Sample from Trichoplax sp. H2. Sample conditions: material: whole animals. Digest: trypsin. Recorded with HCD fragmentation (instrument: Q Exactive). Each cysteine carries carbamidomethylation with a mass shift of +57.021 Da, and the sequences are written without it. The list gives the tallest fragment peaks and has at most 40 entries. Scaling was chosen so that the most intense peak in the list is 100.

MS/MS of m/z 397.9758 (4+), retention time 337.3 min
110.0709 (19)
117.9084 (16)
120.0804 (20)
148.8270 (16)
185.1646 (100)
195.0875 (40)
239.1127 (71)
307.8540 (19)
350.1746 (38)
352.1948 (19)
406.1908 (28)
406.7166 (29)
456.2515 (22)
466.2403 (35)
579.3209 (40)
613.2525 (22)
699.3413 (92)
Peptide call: (pyro)-QLAQSSTIVRYLAR
Posterior probability: 0.60
Other contenders: something unlisted (0.40)
Neutral mass: 1587.874 Da
Peak identities:
| m/z | ion |
|---|---|
| 699.3413 | b7 |